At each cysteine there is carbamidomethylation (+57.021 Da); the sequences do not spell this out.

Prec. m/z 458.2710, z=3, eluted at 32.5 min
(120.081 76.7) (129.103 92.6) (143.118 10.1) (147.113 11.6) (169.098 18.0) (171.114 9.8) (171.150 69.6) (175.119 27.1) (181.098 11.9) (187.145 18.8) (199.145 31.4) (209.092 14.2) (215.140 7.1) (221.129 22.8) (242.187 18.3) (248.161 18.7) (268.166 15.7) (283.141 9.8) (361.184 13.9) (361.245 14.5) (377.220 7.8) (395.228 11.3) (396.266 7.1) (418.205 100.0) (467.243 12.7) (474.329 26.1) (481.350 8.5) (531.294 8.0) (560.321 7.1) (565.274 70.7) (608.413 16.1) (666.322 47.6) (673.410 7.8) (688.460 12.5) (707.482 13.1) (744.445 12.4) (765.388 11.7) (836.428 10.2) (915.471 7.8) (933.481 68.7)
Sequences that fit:
1. VVLKPAVTFGGER [near certain, 99%]
Modifications: none
Formula: C63H105N17O17
Bond coverage: 10 of 12
Measured neutral mass: 1371.791 Da
Residues the ladder does not order: G11-E12
Marked peaks:
mz,ion
120.081,Imm-F
143.118,internal AV-CO
169.098,internal PA
171.114,internal AV
171.150,a2
175.119,y1
181.098,y3++
199.145,b2
242.187,internal LK
268.166,internal PAV
283.141,y5++
361.184,y3
418.205,y4
467.243,y9++
531.294,y10++
565.274,y5
608.413,b6
666.322,y6
707.482,b7
765.388,y7
836.428,y8
915.471,y9-H2O
933.481,y9

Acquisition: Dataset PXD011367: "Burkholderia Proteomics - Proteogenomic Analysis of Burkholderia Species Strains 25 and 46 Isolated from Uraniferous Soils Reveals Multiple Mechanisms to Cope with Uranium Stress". Species: Burkholderia sp. H5.7(2011). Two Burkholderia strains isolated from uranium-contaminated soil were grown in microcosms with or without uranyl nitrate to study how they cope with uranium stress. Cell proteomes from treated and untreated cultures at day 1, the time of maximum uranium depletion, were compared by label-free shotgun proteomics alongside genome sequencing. Conditions of this sample: strain: SRS-46; genome: SAMN08567954; material: cells; treatment: untreated (no uranium); dose: 0 µM uranium; time: 1 day; medium: 4 M medium with 0.04% yeast extract. Proteolysis: trypsin. Measured on Q Exactive.